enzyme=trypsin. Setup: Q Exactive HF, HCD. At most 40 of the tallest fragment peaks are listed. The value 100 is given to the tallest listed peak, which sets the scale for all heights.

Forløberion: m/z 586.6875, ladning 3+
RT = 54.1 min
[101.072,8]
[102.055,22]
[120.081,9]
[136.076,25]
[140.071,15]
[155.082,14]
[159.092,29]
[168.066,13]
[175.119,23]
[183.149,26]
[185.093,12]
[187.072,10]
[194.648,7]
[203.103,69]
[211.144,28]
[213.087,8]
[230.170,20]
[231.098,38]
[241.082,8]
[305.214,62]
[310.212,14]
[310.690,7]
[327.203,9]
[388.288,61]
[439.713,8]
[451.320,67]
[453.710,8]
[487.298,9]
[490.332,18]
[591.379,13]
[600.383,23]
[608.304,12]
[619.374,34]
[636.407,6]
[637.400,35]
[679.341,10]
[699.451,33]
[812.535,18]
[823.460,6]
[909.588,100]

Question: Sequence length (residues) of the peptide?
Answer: The peptide has 13 residues.

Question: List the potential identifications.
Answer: TEEGK[TMTpro]PLVLNVVR 99%

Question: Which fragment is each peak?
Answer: imm E 102.06, y1 175.12, a2 203.10, b2-H2O 213.09, b2 231.10, intact tag 305.21, internal PLV 310.21, internal VLN 327.20, y4 487.30, y5 600.38, internal EGK[TMTpro] 619.37, internal PLVLNV 636.41, y6 699.45, y7 812.54, y8 909.59

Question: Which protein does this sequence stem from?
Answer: Aspartate aminotransferase 3, chloroplastic (ASP3, P46644), residues 85 to 97; the same sequence is also encoded elsewhere (other genes: 1).